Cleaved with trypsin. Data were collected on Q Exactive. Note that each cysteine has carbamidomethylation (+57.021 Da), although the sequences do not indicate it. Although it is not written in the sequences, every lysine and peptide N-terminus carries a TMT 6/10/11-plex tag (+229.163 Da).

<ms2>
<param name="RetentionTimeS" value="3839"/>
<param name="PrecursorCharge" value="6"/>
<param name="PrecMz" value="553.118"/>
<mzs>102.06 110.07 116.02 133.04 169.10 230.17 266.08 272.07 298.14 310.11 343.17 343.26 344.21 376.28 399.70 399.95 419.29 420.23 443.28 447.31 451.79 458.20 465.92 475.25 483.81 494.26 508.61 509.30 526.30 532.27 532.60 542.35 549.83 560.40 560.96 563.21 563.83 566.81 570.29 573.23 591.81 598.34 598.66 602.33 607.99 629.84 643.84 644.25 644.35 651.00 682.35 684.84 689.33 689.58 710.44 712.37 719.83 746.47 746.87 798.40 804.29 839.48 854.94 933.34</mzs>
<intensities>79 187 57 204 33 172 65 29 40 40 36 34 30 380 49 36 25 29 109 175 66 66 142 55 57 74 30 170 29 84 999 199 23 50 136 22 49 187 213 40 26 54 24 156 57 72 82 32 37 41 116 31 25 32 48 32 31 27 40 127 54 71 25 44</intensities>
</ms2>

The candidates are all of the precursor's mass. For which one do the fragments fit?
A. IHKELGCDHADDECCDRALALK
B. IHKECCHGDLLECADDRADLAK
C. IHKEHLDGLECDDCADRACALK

Answer: B
The matched b and y ions number 5 for A, 24 for B and 5 for C.

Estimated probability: 0.99
Peaks accounted for: 102.06 imm(E); 110.07 imm(H); 133.04 imm(C(cam)); 230.17 intact tag; 310.11 internal-HGD; 343.17 internal-DRA; 343.26 b1; 376.28 y1; 419.29 b3²⁺; 447.31 y2; 451.79 y6²⁺; 458.20 internal-ADDR; 475.25 b7³⁺; 483.81 b4²⁺; 494.26 b8³⁺; 509.30 y7²⁺; 532.60 b9³⁺; 560.40 y3; 563.83 b5²⁺; 566.81 y8²⁺; 570.29 b10³⁺; 602.33 y9²⁺; 607.99 b11³⁺; 643.84 b6²⁺; 651.00 b12³⁺; 682.35 y10²⁺; 712.37 b7²⁺; 746.47 y5; 746.87 y11²⁺; 798.40 b9²⁺; 854.94 b10²⁺
Likely co-fragmented peptide: NVVPAECS [z=2] - 266.08 y2; 443.28 b2; 542.35 b3; 563.21 y5; 710.44 b5; 839.48 b6